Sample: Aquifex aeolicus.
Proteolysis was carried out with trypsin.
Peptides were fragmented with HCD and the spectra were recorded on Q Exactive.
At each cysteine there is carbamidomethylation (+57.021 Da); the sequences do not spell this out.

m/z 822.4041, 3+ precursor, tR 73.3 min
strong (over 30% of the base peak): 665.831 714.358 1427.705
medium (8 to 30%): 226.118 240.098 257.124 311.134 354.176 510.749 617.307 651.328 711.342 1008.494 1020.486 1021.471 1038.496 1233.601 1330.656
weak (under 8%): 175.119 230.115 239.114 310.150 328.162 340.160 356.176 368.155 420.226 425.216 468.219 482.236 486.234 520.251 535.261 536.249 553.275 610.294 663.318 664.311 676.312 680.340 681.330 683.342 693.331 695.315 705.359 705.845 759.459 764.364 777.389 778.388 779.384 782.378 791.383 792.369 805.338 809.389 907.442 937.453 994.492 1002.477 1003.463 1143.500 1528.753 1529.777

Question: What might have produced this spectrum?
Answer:
- QQAPQQQQTPPPQTQQPMFTR, 0.99

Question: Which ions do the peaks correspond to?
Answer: y12^2 at 714.358; y11^2 at 665.831; y12 at 1427.705; y11 at 1330.656; y10 at 1233.601; y5 at 651.328; b9 at 1038.496; y10^2 at 617.307; y8 at 1008.494; b2-NH3 at 240.098; internal PQQ at 354.176; b9-H2O at 1020.486; b9-NH3 at 1021.471; b2 at 257.124; b3-NH3 at 311.134; internal PQ at 226.118; internal PQQQQT at 711.342; internal PQQQQ at 610.294; y6 at 779.384; y7 at 907.442; b3 at 328.162; b5 at 553.275; internal PQQQ at 482.236; b7 at 809.389; y13 at 1528.753; b6 at 681.330; b6-NH3 at 664.311; b7-NH3 at 792.369; b3-H2O at 310.150; y12-NH3^2 at 705.845; b2-H2O at 239.114; y12-H2O^2 at 705.359; b8 at 937.453; b5-H2O at 535.261; b5-NH3 at 536.249; b7-H2O at 791.383; internal PPPQ at 420.226; b4 at 425.216; b6-H2O at 663.318; y1 at 175.119; internal PPQTQQ at 680.340; internal QQQT at 486.234; internal QT at 230.115

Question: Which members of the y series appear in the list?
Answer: y1, y5, y6, y7, y8, y10, y11, y12 and y13.

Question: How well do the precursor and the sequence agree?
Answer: The theoretical m/z is 822.4045, which gives an error of -0.5 ppm.